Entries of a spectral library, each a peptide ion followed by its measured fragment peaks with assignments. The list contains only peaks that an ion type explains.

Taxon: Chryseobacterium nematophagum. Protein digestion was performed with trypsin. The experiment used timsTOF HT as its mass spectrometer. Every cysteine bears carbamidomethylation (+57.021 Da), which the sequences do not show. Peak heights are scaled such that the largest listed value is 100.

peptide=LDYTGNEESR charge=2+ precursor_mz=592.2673
391.195 7.5% [y3+]
493.226 4.0% [b4+]
520.234 6.4% [y4+]
583.268 5.5% [prec-H2O++]
583.754 4.1% [prec-NH3++]
634.281 24.6% [y5+]
691.303 100.0% [y6+]
774.342 9.8% [y7-H2O+]
776.310 3.9% [b7-NH3+]
792.350 92.8% [y7+]
793.340 12.7% [b7+]
937.407 11.3% [y8-H2O+]
955.415 46.0% [y8+]
1070.444 47.8% [y9+]
Reliability: 99%

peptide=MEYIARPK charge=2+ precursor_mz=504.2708
261.090 3.6% [b2+]
374.232 2.4% [y6++]
400.263 2.2% [y3+]
406.139 2.1% [b3-H2O+]
424.153 8.8% [b3+]
429.746 10.7% [y7-H2O++]
454.273 8.7% [y4-NH3+]
471.304 40.4% [y4+]
584.388 51.5% [y5+]
730.428 5.1% [y6-NH3+]
747.451 100.0% [y6+]
764.368 4.9% [b6+]
858.487 10.1% [y7-H2O+]
859.474 3.1% [y7-NH3+]
876.492 33.3% [y7+]
1007.539 9.0% [prec+]
Reliability: 99%

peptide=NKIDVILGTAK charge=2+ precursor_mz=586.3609
226.122 2.1% [b2-NH3+]
243.146 4.7% [b2+]
328.188 7.4% [int IDV]
338.219 3.8% [b3-H2O+]
339.203 5.2% [b3-NH3+]
356.229 13.0% [b3+]
358.212 3.8% [y4-H2O+]
376.218 9.0% [y4+]
441.272 6.1% [int IDVI]
471.260 6.4% [b4+]
489.305 22.7% [y5+]
570.324 6.8% [b5+]
577.355 2.7% [prec-H2O++]
602.387 16.7% [y6+]
666.378 2.2% [b6-NH3+]
683.411 9.6% [b6+]
701.460 18.5% [y7+]
796.484 3.5% [b7+]
798.480 4.3% [y8-H2O+]
816.483 100.0% [y8+]
836.482 2.8% [b8-NH3+]
911.552 4.0% [y9-H2O+]
929.566 85.7% [y9+]
1057.665 18.6% [y10+]
1171.708 50.6% [prec+]
Reliability: 99%

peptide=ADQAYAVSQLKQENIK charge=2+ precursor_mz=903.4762
315.129 1.3% [b3+]
386.169 3.7% [b4+]
521.236 1.0% [a5+]
549.232 2.3% [b5+]
620.269 3.2% [b6+]
631.343 1.6% [y5+]
719.332 3.4% [b7+]
759.438 1.7% [y6+]
801.930 1.0% [y14-NH3++]
806.367 1.2% [b8+]
872.522 2.0% [y7+]
1000.587 1.1% [y8+]
1087.613 5.7% [y9+]
1186.675 3.4% [y10+]
1257.717 4.8% [y11+]
1420.782 5.8% [y12+]
1491.815 1.2% [y13+]
1619.879 5.1% [y14+]
1805.944 100.0% [prec+]
Reliability: 99%

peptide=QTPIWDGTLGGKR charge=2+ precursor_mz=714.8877
417.260 3.6% [y4+]
423.222 3.1% [b4-NH3+]
512.253 4.6% [int PIWD]
530.342 3.0% [y5+]
551.807 2.1% [y10++]
569.275 2.2% [int PIWDG]
608.321 2.1% [b5-H2O+]
631.392 2.3% [y6+]
650.858 4.8% [y12++]
688.413 22.2% [y7+]
705.880 24.9% [prec-H2O++]
706.377 31.2% [prec-NH3++]
803.440 22.2% [y8+]
989.518 41.9% [y9+]
1199.654 100.0% [y11+]
1300.698 5.3% [y12+]
1428.761 35.8% [prec+]
Reliability: 99%

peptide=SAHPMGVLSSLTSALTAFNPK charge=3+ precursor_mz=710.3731
358.209 27.8% [y3+]
431.713 8.3% [b9-H2O++]
505.278 34.3% [y4+]
531.775 37.1% [b11-H2O++]
576.318 17.4% [y5+]
582.297 12.7% [b12-H2O++]
625.818 15.9% [b13-H2O++]
652.323 45.8% [a7+]
659.856 9.7% [y13-H2O++]
677.363 100.0% [y6+]
680.322 32.8% [b7+]
704.369 13.3% [prec-H2O+++]
726.875 12.3% [b15++]
790.448 83.9% [y7+]
793.403 58.5% [b8+]
803.917 19.2% [b17-H2O++]
804.416 23.5% [b17-H2O++ M+1]
861.485 65.3% [y8+]
862.428 24.4% [b9-H2O+]
880.440 18.8% [b9+]
948.522 28.8% [y9+]
949.459 28.1% [b10-H2O+]
967.459 19.8% [b10+]
1049.570 15.8% [y10+]
1181.598 48.4% [b12+]
1250.615 23.3% [b13-H2O+]
1321.662 73.3% [b14-H2O+]
Reliability: 99%